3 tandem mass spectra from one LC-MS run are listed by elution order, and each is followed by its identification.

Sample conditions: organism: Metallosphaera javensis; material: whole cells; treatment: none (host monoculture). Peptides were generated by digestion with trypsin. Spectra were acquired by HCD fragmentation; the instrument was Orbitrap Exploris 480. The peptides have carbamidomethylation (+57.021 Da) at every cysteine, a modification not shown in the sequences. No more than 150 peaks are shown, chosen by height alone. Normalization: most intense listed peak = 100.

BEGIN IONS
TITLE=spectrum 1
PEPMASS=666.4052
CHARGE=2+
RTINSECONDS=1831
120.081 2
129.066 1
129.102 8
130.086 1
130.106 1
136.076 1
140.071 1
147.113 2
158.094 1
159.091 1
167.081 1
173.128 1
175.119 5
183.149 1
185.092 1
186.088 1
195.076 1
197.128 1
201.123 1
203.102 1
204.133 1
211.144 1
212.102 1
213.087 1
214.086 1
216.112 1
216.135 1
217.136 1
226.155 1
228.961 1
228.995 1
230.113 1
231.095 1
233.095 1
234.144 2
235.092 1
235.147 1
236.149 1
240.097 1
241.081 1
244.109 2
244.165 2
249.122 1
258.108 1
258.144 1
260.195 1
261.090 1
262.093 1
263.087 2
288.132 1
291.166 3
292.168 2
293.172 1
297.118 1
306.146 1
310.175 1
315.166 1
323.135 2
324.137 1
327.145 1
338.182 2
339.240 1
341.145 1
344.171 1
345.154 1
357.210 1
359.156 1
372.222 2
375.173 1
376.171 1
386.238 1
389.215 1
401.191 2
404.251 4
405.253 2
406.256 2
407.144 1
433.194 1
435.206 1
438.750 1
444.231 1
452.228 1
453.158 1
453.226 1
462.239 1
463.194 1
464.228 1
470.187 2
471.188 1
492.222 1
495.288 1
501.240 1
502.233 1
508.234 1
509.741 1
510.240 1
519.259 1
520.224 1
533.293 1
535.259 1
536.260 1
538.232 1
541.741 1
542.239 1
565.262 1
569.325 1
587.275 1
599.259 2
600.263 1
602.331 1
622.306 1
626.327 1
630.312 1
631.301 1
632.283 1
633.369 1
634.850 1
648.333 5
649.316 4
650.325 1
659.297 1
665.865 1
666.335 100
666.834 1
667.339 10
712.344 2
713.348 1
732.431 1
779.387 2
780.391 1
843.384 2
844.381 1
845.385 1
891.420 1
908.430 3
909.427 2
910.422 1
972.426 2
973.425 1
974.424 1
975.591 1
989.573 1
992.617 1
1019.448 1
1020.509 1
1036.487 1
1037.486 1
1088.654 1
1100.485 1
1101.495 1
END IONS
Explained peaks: 147.113 y1 +K; 244.165 y2 +P; 975.591 y9; 357.210 b3 +KID; 389.215 b7^2; 438.750 b8^2 +V; 989.573 b9 +L; 495.288 b9^2; 1088.654 b10 +V; 129.102 y1-18; 130.086 y1-17; 226.155 y2-18; 130.106 y1-18+i
Leading candidate: KIDPSVHVLVPK
Estimated confidence: 0.90
Other possibilities: none
Molecular formula: C62H106N16O16
Precursor mass error: -1.1 ppm
Cleavages seen: 6 of 11
Residues whose order the peaks leave open: K1-D3, P4-H7

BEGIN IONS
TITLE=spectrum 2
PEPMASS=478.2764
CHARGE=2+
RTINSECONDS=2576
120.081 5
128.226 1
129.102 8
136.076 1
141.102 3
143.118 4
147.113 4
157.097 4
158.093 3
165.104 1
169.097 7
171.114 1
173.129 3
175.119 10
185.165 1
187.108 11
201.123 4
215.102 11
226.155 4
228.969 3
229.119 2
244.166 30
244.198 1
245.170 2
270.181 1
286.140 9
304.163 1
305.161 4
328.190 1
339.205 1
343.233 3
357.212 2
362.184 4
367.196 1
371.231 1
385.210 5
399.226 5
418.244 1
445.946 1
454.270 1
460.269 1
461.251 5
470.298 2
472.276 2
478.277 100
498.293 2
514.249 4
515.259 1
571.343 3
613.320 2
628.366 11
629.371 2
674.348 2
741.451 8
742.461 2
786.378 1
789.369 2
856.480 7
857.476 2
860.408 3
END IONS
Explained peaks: 147.113 y1 +K; 244.166 y2 +P; 343.233 y3 +V; 472.276 y4 +E; 571.343 y5 +V; 628.366 y6 +G; 741.451 y7 +L; 371.231 y7^2; 856.480 y8 +D; 215.102 b2 +VD; 328.190 b3 +L; 385.210 b4 +G; 613.320 b6 +VE; 129.102 y1-18; 226.155 y2-18; 454.270 y4-18; 367.196 b4-18; 187.108 a2; 357.212 a4; 478.277 parent^2; 143.118 int. LG-28; 157.097 int. GV; 171.114 int. LG; 201.123 int. DL-28; 229.119 int. DL; 270.181 int. LGV; 286.140 int. DLG; 399.226 int. LGVE; 245.170 y2+i; 629.371 y6+i
Leading candidate: VDLGVEVPK
Estimated confidence: 0.99
Other possibilities: none
Molecular formula: C43H74N10O14
Precursor mass error: -0.4 ppm
Cleavages seen: 8 of 8
Residues whose order the peaks leave open: none

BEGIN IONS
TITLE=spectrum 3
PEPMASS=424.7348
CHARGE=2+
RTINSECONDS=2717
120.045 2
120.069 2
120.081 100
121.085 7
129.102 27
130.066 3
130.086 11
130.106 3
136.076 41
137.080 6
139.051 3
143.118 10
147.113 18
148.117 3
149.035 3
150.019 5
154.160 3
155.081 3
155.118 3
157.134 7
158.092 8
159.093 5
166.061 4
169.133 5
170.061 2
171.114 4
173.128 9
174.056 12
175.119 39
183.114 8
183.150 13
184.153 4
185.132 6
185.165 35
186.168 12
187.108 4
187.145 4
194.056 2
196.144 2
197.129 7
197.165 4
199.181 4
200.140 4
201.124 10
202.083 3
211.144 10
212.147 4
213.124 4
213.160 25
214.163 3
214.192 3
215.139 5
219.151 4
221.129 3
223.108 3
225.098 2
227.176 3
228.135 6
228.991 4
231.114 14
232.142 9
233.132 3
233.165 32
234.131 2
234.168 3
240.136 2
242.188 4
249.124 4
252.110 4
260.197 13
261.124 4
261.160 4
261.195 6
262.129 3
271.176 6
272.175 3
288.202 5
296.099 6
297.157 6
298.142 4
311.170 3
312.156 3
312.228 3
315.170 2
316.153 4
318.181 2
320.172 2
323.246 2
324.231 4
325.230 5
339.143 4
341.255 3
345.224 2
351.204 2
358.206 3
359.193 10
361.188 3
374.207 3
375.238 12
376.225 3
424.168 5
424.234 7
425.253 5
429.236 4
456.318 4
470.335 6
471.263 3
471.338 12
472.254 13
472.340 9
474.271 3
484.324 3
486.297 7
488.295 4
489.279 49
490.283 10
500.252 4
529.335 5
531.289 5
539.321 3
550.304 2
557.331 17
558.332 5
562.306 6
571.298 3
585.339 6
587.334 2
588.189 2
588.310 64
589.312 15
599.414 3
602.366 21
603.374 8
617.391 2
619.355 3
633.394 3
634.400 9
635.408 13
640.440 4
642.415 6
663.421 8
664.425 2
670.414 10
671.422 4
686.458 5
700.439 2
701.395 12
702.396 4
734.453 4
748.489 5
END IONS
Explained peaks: 175.119 y1 +R; 232.142 y2 +G; 361.188 y3 +E; 474.271 y4 +L; 531.289 y5 +G; 588.310 y6 +G; 701.395 y7 +L; 351.204 y7^2; 261.160 b2 +FL; 318.181 b3 +G; 158.092 y1-17; 233.165 a2; 228.135 int. LGG; 120.081 Imm-F; 121.085 Imm-F+i; 234.168 a2+i; 589.312 y6+i; 702.396 y7+i
Leading candidate: FLGGLEGR
Estimated confidence: 0.98
Other possibilities: none
Molecular formula: C38H61N11O11
Precursor mass error: -0.2 ppm
Cleavages seen: 7 of 7
Residues whose order the peaks leave open: none
Likely interfering peptide: KIVSEILNSIR (3+), giving 242.188 b2; 288.202 y2; 341.255 b3; 375.238 y3; 489.279 y4; 557.331 b5; 602.366 y5; 670.414 b6